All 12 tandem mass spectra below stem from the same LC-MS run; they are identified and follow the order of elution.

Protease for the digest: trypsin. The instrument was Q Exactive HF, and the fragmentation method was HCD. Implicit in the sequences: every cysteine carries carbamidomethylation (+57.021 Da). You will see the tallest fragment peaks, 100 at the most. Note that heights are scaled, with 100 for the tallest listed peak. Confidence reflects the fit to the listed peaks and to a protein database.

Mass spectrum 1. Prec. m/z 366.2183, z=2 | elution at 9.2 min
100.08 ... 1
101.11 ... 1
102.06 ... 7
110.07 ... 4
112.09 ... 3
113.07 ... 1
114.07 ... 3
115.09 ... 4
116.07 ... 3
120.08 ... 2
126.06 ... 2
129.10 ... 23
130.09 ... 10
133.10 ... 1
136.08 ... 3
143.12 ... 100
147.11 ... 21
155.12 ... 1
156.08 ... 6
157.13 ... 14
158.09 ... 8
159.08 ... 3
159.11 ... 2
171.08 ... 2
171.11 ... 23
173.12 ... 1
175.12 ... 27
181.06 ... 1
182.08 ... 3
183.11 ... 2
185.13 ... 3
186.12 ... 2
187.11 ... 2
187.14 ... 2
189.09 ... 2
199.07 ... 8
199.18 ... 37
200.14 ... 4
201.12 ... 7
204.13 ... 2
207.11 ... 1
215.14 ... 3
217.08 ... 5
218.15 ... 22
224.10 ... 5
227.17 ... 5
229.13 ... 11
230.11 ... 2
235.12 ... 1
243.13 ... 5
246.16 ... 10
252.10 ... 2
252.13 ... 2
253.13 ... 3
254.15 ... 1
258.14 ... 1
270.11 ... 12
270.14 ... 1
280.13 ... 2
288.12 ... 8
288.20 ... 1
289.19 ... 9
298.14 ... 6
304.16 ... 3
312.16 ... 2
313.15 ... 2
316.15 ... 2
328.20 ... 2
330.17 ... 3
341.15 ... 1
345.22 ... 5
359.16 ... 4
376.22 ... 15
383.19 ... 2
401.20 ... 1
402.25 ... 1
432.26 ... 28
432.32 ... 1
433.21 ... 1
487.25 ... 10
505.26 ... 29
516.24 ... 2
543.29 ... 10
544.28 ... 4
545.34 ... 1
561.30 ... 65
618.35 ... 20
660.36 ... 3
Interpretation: IIESAAK
Probability correct: 95%
Interpreted peaks: 199.18 [a2], 505.26 [y5], 129.10 [y1-H2O], 218.15 [y2], 147.11 [y1], 618.35 [y6], 376.22 [y4], 270.11 [int. ESA-H2O], 487.25 [y5-H2O], 130.09 [y1-NH3], 289.19 [y3], 288.12 [int. ESA], 102.06 [immonium E], 201.12 [y2-NH3], 227.17 [b2], 200.14 [y2-H2O], 359.16 [int. ESAA], 330.17 [int. IES], 230.11 [int. SAA], 312.16 [int. IES-H2O], 101.11 [immonium K], 401.20 [int. IESA]

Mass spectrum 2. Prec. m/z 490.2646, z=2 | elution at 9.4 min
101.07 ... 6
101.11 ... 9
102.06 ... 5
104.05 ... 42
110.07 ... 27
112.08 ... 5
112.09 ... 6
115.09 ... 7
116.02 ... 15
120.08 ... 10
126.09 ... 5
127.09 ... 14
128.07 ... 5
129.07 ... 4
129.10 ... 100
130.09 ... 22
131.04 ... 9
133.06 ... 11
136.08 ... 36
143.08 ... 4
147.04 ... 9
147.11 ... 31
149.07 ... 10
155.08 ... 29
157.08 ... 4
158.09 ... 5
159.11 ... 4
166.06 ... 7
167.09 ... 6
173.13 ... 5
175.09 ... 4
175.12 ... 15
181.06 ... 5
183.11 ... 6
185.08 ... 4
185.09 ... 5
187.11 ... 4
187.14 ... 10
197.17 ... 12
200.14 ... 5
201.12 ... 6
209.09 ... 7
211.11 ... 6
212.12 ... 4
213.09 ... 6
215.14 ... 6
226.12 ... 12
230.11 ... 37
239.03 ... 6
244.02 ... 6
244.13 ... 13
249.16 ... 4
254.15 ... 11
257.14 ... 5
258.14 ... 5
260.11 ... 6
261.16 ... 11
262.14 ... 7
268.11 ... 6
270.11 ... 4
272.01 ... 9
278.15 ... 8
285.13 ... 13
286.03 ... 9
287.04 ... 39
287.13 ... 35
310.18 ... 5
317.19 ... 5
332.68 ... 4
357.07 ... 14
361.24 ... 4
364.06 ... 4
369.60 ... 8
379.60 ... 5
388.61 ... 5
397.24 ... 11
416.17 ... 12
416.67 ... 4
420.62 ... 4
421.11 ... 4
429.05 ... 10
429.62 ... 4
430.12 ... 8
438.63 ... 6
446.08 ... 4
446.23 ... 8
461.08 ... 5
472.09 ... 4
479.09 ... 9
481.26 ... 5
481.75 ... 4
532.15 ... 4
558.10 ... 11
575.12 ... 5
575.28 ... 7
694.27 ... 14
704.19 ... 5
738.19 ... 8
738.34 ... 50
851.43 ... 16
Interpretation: KIYEEAAR
Probability correct: 90%
Interpreted peaks: 738.34 [y6], 136.08 [immonium Y], 851.43 [y7], 175.12 [y1], 101.11 [a1], 446.23 [y4], 575.28 [y5], 112.09 [immonium R-NH3], 158.09 [y1-NH3], 481.26 [p-H2O²⁺], 102.06 [immonium E], 317.19 [y3], 481.75 [p-NH3²⁺]

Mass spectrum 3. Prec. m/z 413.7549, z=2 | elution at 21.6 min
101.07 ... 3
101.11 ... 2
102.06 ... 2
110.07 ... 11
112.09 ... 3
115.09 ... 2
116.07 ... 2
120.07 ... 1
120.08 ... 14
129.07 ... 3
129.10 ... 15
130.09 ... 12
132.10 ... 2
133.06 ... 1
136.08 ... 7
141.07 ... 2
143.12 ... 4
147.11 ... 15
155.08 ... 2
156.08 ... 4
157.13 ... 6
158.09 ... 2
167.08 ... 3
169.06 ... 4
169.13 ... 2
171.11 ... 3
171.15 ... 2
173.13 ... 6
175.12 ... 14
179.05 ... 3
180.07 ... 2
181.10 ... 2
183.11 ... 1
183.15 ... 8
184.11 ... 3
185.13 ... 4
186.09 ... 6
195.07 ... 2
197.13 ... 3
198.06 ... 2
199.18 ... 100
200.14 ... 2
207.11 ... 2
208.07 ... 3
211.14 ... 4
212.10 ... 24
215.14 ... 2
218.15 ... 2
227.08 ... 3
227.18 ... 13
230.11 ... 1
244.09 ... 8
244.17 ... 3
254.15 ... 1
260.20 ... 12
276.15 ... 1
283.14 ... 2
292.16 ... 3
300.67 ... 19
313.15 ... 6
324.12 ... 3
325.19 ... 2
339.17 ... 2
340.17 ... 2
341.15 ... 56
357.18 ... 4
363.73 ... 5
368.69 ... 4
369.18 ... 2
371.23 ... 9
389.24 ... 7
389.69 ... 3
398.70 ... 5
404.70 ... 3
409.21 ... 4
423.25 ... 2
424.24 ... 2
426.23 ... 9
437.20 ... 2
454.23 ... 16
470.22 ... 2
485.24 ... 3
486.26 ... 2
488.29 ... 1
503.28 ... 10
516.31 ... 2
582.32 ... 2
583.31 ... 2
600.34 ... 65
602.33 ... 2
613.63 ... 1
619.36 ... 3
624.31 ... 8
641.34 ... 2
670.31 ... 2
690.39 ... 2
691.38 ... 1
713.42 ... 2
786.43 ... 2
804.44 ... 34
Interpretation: LIPNEIK
Probability correct: 95%
Interpreted peaks: 199.18 [a2], 600.34 [y5], 341.15 [int. PNE], 300.67 [y5²⁺], 454.23 [int. IPNE], 147.11 [y1], 129.10 [y1-H2O], 227.18 [b2], 130.09 [y1-NH3], 260.20 [y2], 503.28 [y4], 371.23 [y3-H2O], 389.24 [y3], 357.18 [int. NEI], 292.16 [y5-NH3²⁺], 102.06 [immonium E], 583.31 [y5-NH3], 486.26 [y4-NH3], 582.32 [y5-H2O], 713.42 [y6], 101.11 [immonium K], 339.17 [int. NEI-H2O], 325.19 [int. IPN]

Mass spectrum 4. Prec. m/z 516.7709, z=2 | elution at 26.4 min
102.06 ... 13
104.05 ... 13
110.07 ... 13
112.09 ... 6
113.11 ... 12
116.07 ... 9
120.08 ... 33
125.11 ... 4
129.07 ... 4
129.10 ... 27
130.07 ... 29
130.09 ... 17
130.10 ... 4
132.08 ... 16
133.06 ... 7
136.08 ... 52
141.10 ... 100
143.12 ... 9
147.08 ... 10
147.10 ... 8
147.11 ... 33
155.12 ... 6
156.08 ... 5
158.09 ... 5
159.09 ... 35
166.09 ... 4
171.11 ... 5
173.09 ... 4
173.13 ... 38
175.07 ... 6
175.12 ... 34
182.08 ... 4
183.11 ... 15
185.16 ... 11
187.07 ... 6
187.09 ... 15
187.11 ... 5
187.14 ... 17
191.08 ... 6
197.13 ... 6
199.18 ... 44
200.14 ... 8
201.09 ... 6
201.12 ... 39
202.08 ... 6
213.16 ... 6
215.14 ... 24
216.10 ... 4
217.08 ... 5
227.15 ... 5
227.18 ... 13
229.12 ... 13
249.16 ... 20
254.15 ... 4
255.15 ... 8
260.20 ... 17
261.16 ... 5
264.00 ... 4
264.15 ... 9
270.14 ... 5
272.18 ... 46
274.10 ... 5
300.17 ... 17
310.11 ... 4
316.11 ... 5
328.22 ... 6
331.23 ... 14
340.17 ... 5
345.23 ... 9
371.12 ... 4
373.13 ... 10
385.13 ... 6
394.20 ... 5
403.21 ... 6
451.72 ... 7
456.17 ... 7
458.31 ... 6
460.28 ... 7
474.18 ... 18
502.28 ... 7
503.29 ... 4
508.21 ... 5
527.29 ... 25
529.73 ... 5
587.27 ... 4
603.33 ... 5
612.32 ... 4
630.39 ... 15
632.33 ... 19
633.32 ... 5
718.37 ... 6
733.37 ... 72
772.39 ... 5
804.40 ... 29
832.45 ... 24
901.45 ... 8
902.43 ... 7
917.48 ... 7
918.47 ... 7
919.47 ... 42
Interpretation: IWTGDEAIK
Probability correct: 98%
Interpreted peaks: 733.37 [y7], 272.18 [a2], 159.09 [immonium W], 147.11 [y1], 129.10 [y1-H2O], 632.33 [y6], 260.20 [y2], 130.09 [y1-NH3], 300.17 [b2], 331.23 [y3], 102.06 [immonium E], 373.13 [int. GDEA], 460.28 [y4], 451.72 [y8-NH3²⁺], 902.43 [y8-NH3], 274.10 [int. TGD]

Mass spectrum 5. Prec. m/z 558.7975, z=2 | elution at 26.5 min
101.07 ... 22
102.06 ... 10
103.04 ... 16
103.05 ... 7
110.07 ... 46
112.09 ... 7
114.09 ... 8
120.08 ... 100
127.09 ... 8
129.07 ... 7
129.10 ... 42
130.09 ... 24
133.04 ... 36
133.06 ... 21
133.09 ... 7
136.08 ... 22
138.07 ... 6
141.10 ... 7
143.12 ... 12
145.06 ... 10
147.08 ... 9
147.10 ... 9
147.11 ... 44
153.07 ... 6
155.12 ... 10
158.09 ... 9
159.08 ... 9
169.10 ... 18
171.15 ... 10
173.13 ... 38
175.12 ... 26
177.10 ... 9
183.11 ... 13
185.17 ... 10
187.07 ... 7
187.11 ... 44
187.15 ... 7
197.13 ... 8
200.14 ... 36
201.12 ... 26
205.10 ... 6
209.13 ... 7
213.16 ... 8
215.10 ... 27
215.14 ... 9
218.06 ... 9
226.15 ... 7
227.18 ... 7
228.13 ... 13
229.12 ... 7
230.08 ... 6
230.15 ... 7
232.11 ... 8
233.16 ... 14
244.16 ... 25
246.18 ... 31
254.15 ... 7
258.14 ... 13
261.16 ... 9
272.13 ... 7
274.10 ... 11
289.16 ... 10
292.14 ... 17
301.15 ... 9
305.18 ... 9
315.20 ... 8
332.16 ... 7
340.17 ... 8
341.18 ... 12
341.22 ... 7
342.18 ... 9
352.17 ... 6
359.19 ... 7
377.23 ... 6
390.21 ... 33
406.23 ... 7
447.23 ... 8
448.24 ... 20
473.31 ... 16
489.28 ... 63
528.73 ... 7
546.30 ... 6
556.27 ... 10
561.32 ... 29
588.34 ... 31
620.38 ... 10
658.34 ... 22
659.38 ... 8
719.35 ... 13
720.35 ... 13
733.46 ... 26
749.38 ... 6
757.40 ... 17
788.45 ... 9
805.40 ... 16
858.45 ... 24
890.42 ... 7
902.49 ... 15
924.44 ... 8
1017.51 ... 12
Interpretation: VDNNIISDVK
Probability correct: 95%
Interpreted peaks: 187.11 [a2], 147.11 [y1], 129.10 [y1-H2O], 246.18 [y2], 561.32 [y5], 215.10 [b2], 130.09 [y1-NH3], 448.24 [y4], 902.49 [y8], 1017.51 [y9], 556.27 [b5], 301.15 [a3], 788.45 [y7]
Apparently also in the isolation window: PGHLQEGFGCVVTNR, charge 3, m/z 557.61; its peaks: 175.12 [y1], 289.16 [y2], 292.14 [b3], 390.21 [y3], 489.28 [y4], 588.34 [y5], 805.40 [y7]

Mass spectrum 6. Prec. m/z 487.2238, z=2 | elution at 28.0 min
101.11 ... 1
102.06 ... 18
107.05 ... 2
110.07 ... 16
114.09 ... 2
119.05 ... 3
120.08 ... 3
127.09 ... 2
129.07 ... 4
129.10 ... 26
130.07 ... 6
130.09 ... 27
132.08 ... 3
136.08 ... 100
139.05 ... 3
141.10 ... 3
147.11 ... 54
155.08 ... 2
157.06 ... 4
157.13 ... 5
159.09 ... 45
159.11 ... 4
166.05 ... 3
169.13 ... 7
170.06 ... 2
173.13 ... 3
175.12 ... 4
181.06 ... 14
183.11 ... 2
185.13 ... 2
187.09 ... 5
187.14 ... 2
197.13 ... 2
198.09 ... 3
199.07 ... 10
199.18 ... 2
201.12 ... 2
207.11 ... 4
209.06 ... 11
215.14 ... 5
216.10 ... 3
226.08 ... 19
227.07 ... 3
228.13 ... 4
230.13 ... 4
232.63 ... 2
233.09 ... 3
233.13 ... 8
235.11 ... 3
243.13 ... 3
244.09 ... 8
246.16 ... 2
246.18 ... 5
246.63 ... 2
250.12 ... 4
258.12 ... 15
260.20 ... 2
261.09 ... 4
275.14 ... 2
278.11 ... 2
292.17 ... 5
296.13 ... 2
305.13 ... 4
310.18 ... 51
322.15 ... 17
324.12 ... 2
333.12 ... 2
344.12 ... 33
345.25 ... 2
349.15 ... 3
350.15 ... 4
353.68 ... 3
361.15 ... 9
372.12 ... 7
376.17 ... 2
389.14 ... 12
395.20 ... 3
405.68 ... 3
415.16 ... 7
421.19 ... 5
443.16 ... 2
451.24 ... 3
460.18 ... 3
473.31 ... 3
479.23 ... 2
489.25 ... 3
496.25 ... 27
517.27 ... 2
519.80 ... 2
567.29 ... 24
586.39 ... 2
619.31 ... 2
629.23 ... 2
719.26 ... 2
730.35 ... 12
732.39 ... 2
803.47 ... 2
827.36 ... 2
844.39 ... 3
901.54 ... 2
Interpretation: ENYAWYK
Probability correct: 98%
Interpreted peaks: 136.08 [immonium Y], 147.11 [y1], 310.18 [y2], 159.09 [immonium W], 496.25 [y3], 130.09 [y1-NH3], 129.10 [y1-H2O], 567.29 [y4], 226.08 [b2-H2O], 102.06 [a1], 322.15 [int. WY-CO], 258.12 [int. AW], 389.14 [b3-H2O], 730.35 [y5], 244.09 [b2], 292.17 [y2-H2O], 421.19 [int. YAW], 250.12 [int. NY-CO], 350.15 [int. WY], 207.11 [int. YA-CO], 230.13 [int. AW-CO], 235.11 [int. YA], 349.15 [int. NYA], 227.07 [b2-NH3], 460.18 [b4-H2O], 216.10 [a2], 844.39 [y6], 479.23 [y3-NH3], 827.36 [y6-NH3], 278.11 [int. NY], 101.11 [immonium K]

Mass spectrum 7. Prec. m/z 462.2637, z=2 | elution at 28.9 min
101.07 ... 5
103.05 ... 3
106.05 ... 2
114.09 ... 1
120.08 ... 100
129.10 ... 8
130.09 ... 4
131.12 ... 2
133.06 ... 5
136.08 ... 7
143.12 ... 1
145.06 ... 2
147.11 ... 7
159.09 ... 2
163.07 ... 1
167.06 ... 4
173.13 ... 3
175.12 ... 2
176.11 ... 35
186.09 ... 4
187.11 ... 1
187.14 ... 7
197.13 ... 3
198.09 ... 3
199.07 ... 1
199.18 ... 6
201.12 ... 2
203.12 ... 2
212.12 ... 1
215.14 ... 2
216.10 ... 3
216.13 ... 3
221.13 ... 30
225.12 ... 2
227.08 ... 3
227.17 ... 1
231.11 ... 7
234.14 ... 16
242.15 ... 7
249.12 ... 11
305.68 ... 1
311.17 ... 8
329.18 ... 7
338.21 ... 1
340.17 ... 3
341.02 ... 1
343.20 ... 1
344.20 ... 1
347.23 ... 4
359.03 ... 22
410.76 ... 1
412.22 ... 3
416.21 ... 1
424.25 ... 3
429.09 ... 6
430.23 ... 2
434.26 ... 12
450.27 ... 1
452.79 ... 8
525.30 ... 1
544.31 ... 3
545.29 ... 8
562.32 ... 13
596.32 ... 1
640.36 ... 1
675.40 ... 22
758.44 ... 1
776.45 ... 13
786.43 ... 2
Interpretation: FTIQSISK
Probability correct: 99%
Interpreted peaks: 120.08 [immonium F], 221.13 [a2], 675.40 [y6], 234.14 [y2], 776.45 [y7], 562.32 [y5], 434.26 [y4], 249.12 [b2], 311.17 [int. IQS-H2O], 545.29 [y5-NH3], 129.10 [y1-H2O], 187.14 [int. TI-CO], 242.15 [int. IQ], 147.11 [y1], 231.11 [b2-H2O], 329.18 [int. IQS], 101.07 [immonium Q], 130.09 [y1-NH3], 347.23 [y3], 544.31 [y5-H2O], 216.13 [y2-H2O], 197.13 [int. TI-H2O], 173.13 [int. SI-CO], 198.09 [int. QS-H2O], 216.10 [int. QS], 215.14 [int. TI], 430.23 [int. TIQS], 201.12 [int. SI], 416.21 [int. QSIS], 344.20 [b3-H2O], 343.20 [int. TIQ], 338.21 [y6²⁺], 758.44 [y7-H2O]

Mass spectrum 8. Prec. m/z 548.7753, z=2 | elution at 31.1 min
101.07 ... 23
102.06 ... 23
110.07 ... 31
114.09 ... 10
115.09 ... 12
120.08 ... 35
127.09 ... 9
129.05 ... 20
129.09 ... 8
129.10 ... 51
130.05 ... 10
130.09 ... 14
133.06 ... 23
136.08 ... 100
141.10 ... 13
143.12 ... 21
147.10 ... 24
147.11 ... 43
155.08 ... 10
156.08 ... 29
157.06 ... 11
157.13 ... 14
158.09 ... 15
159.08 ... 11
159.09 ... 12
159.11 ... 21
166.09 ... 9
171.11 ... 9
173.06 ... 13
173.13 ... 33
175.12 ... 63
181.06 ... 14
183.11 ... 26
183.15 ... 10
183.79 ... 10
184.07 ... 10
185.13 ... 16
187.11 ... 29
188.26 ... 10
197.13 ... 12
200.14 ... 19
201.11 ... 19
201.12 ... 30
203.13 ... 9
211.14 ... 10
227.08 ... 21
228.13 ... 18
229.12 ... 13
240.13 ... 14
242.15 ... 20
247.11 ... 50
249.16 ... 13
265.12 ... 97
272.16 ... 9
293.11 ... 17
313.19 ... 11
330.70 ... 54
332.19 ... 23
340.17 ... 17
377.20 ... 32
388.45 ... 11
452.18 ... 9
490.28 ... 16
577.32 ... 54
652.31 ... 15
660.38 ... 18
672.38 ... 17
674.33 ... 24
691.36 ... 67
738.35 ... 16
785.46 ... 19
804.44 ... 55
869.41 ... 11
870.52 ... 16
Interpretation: EYLNSIAMR
Probability correct: 90%
Interpreted peaks: 136.08 [immonium Y], 265.12 [a2], 691.36 [y6], 175.12 [y1], 804.44 [y7], 577.32 [y5], 377.20 [y3], 674.33 [y6-NH3], 102.06 [a1], 293.11 [b2], 490.28 [y4], 158.09 [y1-NH3]

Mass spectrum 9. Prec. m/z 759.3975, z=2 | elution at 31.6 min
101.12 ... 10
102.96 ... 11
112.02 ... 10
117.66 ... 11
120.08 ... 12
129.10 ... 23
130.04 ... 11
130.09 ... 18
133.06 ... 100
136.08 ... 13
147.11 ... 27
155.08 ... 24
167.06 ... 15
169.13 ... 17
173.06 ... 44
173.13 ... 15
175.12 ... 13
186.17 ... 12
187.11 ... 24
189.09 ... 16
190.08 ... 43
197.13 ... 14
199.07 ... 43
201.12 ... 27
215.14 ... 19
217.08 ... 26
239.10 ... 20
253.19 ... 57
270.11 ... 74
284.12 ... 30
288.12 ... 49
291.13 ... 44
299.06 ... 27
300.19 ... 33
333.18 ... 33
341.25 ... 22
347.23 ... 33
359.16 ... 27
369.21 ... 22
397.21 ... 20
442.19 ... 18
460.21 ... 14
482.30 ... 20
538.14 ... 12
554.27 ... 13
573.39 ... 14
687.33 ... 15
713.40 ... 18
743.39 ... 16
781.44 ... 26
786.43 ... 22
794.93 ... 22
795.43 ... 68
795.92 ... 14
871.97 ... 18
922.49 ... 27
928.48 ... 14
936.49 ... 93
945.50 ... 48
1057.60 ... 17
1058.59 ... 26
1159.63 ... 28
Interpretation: DTAATLNGNLTIGEK
Probability correct: 95%
Interpreted peaks: 270.11 [b3-H2O], 288.12 [b3], 945.50 [y9], 199.07 [b2-H2O], 333.18 [y3], 1159.63 [y11], 147.11 [y1], 359.16 [b4], 217.08 [b2], 1058.59 [y10], 129.10 [y1-H2O], 130.09 [y1-NH3], 442.19 [b5-H2O], 189.09 [a2], 687.33 [b7], 460.21 [b5], 928.48 [y9-NH3]

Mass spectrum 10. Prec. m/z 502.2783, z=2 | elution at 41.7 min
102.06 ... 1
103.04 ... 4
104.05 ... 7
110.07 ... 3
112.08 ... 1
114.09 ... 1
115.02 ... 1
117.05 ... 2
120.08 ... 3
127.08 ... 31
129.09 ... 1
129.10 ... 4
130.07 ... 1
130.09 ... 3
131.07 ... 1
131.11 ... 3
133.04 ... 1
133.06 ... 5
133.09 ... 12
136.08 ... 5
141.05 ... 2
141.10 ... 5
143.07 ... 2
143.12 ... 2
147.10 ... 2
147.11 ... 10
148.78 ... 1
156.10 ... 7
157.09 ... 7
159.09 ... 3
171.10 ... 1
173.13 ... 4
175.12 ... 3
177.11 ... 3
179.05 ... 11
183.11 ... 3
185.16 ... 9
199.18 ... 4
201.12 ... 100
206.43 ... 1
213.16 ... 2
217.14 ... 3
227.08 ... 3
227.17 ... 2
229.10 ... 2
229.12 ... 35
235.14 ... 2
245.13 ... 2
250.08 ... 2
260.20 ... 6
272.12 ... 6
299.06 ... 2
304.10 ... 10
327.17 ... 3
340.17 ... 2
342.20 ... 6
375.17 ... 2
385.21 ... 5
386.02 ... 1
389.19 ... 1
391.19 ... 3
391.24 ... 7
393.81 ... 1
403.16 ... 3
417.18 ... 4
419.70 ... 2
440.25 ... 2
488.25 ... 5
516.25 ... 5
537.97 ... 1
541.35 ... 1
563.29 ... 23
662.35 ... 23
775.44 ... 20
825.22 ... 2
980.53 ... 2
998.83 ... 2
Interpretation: DILVGDMIK
Probability correct: 85%
Other contenders: something else - 15%
Interpreted peaks: 201.12 [a2], 229.12 [b2], 662.35 [y6], 563.29 [y5], 775.44 [y7], 147.11 [y1], 304.10 [int. GDM], 185.16 [int. LV-CO], 391.24 [y3], 104.05 [immonium M], 272.12 [int. VGD], 342.20 [b3], 260.20 [y2], 385.21 [int. LVGD], 488.25 [y4-H2O], 199.18 [int. IL-CO], 417.18 [int. GDMI], 129.10 [y1-H2O], 217.14 [int. MI-CO], 130.09 [y1-NH3], 403.16 [int. VGDM], 245.13 [int. MI], 213.16 [int. LV], 227.17 [int. IL]

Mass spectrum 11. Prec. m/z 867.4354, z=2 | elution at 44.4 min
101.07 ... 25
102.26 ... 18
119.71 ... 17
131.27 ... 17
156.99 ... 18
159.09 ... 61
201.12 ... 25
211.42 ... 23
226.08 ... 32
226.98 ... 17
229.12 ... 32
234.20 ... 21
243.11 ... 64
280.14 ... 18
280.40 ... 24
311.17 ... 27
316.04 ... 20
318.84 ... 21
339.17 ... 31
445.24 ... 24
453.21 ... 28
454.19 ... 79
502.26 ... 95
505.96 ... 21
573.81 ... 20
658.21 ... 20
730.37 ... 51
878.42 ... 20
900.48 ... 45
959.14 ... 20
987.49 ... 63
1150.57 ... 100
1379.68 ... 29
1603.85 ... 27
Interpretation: QNIDIYSGLLDGPNSK
Probability correct: 90%
Interpreted peaks: 1150.57 [y11], 502.26 [y5], 454.19 [b4-NH3], 243.11 [b2], 730.37 [y7], 900.48 [y9], 229.12 [int. ID], 226.08 [b2-NH3], 339.17 [b3-NH3], 453.21 [b4-H2O], 101.07 [a1], 201.12 [int. ID-CO], 445.24 [y4]

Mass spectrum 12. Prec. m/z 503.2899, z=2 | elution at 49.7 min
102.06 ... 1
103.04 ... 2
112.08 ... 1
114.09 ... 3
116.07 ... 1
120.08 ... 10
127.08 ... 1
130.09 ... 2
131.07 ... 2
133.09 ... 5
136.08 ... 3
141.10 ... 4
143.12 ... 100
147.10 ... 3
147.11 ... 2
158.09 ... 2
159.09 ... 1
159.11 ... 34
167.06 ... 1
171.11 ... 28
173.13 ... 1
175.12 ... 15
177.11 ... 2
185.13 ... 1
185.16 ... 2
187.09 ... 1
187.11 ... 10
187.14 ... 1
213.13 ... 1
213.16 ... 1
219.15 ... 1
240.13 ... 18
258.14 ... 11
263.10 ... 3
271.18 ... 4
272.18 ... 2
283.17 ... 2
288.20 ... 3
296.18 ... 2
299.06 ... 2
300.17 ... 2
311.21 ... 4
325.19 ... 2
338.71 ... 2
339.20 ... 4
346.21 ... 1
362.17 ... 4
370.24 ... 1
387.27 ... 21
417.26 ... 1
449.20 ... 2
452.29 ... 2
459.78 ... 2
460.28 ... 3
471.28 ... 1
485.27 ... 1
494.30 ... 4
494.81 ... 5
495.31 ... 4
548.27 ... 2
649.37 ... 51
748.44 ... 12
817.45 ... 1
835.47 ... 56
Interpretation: GISVFDVLR
Probability correct: 90%
Interpreted peaks: 143.12 [a2], 835.47 [y7], 649.37 [y5], 159.11 [int. SV-CO], 171.11 [b2], 387.27 [y3], 240.13 [b3-H2O], 175.12 [y1], 748.44 [y6], 258.14 [b3], 120.08 [immonium F], 187.11 [int. SV], 362.17 [int. VFD], 271.18 [y2-NH3], 339.20 [b4-H2O], 263.10 [int. FD], 288.20 [y2], 449.20 [int. SVFD], 185.16 [int. VL-CO], 158.09 [y1-NH3], 325.19 [y5²⁺], 817.45 [y7-H2O], 485.27 [y4-NH3], 213.16 [int. VL], 370.24 [y3-NH3]